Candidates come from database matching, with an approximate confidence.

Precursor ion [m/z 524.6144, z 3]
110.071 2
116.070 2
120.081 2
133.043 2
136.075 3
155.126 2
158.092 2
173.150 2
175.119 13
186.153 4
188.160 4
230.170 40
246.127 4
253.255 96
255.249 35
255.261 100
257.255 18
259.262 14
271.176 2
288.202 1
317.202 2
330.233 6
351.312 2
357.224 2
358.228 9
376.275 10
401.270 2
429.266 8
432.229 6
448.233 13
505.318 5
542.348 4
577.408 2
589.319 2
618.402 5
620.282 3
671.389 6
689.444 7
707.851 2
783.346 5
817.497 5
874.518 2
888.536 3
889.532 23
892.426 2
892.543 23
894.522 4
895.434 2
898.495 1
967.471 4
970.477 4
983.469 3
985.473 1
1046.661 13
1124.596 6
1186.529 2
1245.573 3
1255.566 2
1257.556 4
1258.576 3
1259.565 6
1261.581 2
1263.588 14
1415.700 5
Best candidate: [TMT6plex]-SDK[TMT6plex]YGDC[Carbamidomethyl]IR
Confidence: 90%
Chemical formula: C61[13C]8H112N16[15N]2O21S
Share of listed intensity explained: 17%
Bonds covered: 7 of 8
From protein: VWFC domain-containing protein (MGAL_10B074676, A0A8B6EZH8)
Residues: 95-103
Organism: Mytilus galloprovincialis
Order taken from the database: G5-D6
Fragment annotation:
| m/z | ion |
|---|---|
| 133.04 | immonium C(cam) |
| 136.08 | immonium Y |
| 158.09 | y1-NH3+ |
| 175.12 | y1+ |
| 230.17 | cleaved tag |
| 271.18 | y2-NH3+ |
| 288.20 | y2+ |
| 317.20 | b1+ |
| 432.23 | b2+ |
| 448.23 | y3+ |
| 620.28 | y5+ |
| 783.35 | y6+ |
| 1124.60 | b6+ |

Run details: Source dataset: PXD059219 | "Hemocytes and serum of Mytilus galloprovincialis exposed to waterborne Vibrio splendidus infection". Taxonomy: Mytilus galloprovincialis. Sample details: run type: fraction series; material: hemocytes; tmt mix: 5 control and 5 Vibrio splendidus infected pools; fraction: high pH fraction 4. The digestion used trypsin. Acquired on LTQ Orbitrap Elite.